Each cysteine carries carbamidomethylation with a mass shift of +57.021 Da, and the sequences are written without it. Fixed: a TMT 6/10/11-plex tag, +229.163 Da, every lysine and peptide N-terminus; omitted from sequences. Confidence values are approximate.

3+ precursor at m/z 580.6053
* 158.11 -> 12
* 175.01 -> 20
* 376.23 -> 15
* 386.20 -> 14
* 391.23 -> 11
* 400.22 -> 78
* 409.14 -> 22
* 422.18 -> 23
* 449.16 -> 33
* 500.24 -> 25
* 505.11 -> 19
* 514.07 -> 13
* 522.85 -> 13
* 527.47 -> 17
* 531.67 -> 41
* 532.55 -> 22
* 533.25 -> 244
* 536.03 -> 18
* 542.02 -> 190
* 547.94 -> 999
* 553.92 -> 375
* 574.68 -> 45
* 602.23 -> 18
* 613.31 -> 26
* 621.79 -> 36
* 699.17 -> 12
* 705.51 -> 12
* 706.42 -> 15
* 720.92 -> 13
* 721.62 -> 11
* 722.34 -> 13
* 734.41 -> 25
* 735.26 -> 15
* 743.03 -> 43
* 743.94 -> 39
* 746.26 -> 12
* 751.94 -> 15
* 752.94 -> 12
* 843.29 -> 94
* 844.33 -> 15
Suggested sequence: TS[Phospho]NERPGSGQGQGR [80%]; or T[Phospho]SNERPGSGQGQGR [20%]
Protein match: Smad nuclear-interacting protein 1 (SNIP1, Q8TAD8)
Position in protein: 152-165
Observed mass: 1738.794 Da
Assignments under the best match: 547.94 precursor-H3PO4(3+); 843.29 y9; 574.68 precursor-H2O(3+); 621.79 y12(2+); 500.24 y10(2+); 734.41 b13-H3PO4(2+); 422.18 y9(2+); 844.33 y9 isotope

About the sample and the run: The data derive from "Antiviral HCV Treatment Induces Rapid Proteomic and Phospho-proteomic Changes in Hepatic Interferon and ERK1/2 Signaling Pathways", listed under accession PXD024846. The sample is from Homo sapiens. Experimental condition: material: liver biopsy; clinical group: chronic hepatitis C virus infection; treatment: before and after direct-acting antiviral therapy mixed in TMT plex. The data come from Orbitrap Fusion. Fragment tolerance: 0.5 m/z.